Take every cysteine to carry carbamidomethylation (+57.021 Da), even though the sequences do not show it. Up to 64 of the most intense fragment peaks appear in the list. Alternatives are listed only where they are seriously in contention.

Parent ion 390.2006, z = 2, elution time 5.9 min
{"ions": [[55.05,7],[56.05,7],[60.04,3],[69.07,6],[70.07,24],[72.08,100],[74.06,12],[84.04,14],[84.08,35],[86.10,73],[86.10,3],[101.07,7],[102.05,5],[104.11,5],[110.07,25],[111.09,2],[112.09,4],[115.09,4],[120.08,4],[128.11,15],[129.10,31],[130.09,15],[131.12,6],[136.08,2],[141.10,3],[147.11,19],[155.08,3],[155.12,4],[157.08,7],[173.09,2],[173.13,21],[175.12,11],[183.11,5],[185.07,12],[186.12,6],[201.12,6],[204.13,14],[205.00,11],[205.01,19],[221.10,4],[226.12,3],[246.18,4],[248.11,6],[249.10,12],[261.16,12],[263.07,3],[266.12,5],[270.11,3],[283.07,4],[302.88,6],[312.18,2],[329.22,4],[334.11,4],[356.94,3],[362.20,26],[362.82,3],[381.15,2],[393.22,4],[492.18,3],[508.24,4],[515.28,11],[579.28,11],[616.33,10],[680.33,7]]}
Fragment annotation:
- 147.11: y1
- 246.18: y2
- 393.22: y3
- 508.24: y4
- 579.28: y5
- 680.33: y6
- 201.12: b2
- 129.10: y1-18
- 130.09: y1-17
- 329.22: y3-64
- 515.28: y5-64
- 616.33: y6-64
- 183.11: b2-18
- 173.13: a2
- 334.11: int ADM[+15.9949]
- 72.08: imm(V)
- 74.06: imm(T)
- 84.08: imm(K-17)
Rank 1: VTADM[+15.9949]VK
Probability correct: 99%
Mods: oxidation on M5
Elemental formula: C32H58N8O12S
Monoisotopic mass: 778.3895 Da
Cleavages seen: 6 of 6
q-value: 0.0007
Organism: Mus musculus
Precursor neutral mass: 778.387 Da
Order taken from the database: none

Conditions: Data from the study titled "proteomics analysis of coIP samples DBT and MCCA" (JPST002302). Taxonomy: Mus musculus. Experimental condition: treatment: anti-MCCA antibody pull-down. The digest was prepared with trypsin. Setup: Q Exactive, HCD.